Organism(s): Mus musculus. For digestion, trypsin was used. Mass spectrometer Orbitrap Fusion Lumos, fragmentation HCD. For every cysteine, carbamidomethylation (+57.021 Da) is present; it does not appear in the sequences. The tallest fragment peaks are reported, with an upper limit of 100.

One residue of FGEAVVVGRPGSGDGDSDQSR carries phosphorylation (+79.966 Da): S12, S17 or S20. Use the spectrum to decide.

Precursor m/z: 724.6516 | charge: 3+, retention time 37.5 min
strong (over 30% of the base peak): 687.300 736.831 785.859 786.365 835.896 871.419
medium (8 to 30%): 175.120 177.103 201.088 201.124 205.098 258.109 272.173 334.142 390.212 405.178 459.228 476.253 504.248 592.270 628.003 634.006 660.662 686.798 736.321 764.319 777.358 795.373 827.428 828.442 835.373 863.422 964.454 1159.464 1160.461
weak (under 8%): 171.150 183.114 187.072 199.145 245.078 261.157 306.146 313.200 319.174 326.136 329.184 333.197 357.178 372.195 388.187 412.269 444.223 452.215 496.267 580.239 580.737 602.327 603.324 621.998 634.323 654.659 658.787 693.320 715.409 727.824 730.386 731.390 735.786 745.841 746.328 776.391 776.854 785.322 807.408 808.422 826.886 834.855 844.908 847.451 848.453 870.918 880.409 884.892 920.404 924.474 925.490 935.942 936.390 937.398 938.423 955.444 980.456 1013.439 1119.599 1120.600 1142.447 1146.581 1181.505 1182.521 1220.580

S12 fits y5 at 592.270 and y7 at 764.319; the alternative, S17, fails to. When tested against y3 at 390.212, y5 at 592.270 and y7 at 764.319, the placement at S12 holds and the placement at S20 does not. The answer is S12, corresponding to FGEAVVVGRPGS[Phospho]GDGDSDQSR.

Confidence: confident, 99%
Annotated peaks: y1 175.120, y3 390.212, y5 592.270, y7 764.319, y14++ 735.786, y15++ 785.322, y16++ 834.855, b2 205.098, b3 334.142, b4 405.178, b5 504.248, y12-H3PO4 1159.464, y12-H3PO4++ 580.239, y14-H3PO4++ 686.798, y18-H3PO4++ 870.918, a2 177.103, a3 306.146, a5 476.253, int GEA 258.109, int VGR 313.200, int GEAV 357.178, int VVGR 412.269